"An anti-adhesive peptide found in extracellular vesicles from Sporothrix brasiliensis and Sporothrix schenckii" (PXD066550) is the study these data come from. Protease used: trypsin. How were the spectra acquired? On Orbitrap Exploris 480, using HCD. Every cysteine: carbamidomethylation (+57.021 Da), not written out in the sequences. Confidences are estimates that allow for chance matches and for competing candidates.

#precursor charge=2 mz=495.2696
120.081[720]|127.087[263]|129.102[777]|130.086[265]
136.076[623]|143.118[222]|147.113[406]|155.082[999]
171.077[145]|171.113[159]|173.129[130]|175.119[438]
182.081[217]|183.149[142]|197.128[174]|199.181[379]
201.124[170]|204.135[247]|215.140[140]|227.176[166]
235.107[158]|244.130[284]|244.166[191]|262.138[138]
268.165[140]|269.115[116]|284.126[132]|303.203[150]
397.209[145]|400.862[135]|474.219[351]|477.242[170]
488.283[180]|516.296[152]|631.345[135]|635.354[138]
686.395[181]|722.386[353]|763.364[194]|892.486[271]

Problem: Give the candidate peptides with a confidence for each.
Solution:
- PGISFGQVGK 90%

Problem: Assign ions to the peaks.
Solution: 147.113 (y1), 204.135 (y2), 303.203 (y3), 488.283 (y5), 635.354 (y6), 722.386 (y7), 892.486 (y9), 155.082 (b2), 268.165 (b3), 129.102 (y1-H2O), 130.086 (y1-NH3), 127.087 (a2), 120.081 (imm. F)

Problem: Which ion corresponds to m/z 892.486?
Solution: That peak, m/z 892.486, is y9: the last 9 residues (GISFGQVGK), charge 1+.

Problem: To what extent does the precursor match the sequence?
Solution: The calculated m/z equals 495.2744; accordingly, the error equals -9.6 ppm.